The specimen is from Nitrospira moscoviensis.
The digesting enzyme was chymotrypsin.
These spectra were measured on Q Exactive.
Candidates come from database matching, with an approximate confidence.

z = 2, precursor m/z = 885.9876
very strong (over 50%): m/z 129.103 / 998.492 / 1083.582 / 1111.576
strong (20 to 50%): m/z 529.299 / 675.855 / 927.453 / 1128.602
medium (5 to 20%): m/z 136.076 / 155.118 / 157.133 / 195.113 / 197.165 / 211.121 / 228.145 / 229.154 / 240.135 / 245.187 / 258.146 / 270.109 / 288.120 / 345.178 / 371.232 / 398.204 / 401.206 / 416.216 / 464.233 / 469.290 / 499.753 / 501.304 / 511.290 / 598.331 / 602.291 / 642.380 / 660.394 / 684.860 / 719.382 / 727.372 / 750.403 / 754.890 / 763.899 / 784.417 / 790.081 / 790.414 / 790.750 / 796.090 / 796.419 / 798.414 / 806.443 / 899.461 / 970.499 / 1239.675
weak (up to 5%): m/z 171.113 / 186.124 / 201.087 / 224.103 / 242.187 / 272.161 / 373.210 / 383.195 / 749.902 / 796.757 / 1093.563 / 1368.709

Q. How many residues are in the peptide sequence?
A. 16 residues.

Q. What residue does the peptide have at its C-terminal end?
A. Leucine or isoleucine, i.e. L/I.

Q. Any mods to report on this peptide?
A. No, none.

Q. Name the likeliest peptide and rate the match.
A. ARLQEEAEAIKESALL
Confidence: very strong, 99%

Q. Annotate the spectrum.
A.
201.09 internal-EA
211.12 b2-NH3
228.15 b2
240.14 internal-KE-H2O
242.19 internal-IK
245.19 y2
258.15 internal-KE
270.11 internal-ESA-H2O
272.16 internal-SAL
288.12 internal-ESA
345.18 internal-KES
371.23 internal-IKE
401.21 internal-ESAL
416.22 internal-KESA
464.23 b8++
469.29 b4
499.75 b9++
598.33 b5
642.38 y6-H2O
660.39 y6
675.86 b12-H2O++
684.86 b12++
719.38 b13-H2O++
727.37 b6
754.89 b14-H2O++
763.90 b14++
798.41 b7
899.46 a8
927.45 b8
970.50 a9
998.49 b9
1083.58 a10
1093.56 b10-H2O
1111.58 b10
1239.68 b11
1368.71 b12

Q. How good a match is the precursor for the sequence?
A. The computed m/z is 885.9834; the error is therefore +4.7 ppm.